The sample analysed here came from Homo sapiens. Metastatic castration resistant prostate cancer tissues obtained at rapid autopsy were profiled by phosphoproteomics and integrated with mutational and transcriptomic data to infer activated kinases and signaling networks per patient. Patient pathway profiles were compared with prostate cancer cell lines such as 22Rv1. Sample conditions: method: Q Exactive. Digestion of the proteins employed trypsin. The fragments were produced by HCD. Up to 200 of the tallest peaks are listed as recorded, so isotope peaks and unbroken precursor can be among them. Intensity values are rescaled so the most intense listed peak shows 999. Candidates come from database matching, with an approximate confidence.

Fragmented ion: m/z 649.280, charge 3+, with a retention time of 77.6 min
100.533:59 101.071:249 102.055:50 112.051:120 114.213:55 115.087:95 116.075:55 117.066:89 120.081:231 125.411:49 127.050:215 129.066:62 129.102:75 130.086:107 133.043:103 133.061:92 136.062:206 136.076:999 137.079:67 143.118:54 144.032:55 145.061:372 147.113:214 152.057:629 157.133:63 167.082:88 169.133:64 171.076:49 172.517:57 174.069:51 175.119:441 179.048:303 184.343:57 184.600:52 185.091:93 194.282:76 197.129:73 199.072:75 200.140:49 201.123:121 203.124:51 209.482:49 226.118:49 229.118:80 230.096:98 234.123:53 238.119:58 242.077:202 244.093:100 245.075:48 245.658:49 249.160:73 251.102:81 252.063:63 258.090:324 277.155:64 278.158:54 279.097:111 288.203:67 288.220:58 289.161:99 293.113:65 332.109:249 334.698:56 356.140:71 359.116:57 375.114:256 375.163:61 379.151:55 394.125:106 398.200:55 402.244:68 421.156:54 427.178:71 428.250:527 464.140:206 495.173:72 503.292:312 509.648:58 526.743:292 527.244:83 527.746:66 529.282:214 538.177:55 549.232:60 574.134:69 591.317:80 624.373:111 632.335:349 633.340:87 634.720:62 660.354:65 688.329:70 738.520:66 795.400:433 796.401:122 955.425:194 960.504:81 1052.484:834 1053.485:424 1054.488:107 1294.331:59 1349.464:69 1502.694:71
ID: (carb)-TDDYLDQPC(cam)YETINR 99%
Mods: carbamylation on the N-terminus and carbamidomethylation on C9
Elemental formula: C81H120N22O32S
Species: Homo sapiens
Order not shown by the fragments: L5-Q7
Peak labels:
Imm-Y	136.076
y8	1052.484
y1	175.119
y6	795.400
y8 iso1	1053.485
b1	145.061
y5	632.335
y4	503.292
y8^2	526.743
b3	375.114
Imm-Q	101.071
b2-H2O	242.077
y7	955.425
y6 iso1	796.401
y8 iso2	1054.488
int(DDY)	394.125
Imm-C(cam)	133.043
y2	289.161
a1	117.066
y5 iso1	633.340
y8^2 iso1	527.244
y3	402.244
Imm-Y iso1	137.079
y8^2 iso2	527.746
b4	538.177
y6^2	398.200
int(PC(cam)Y)	421.156
Imm-E	102.055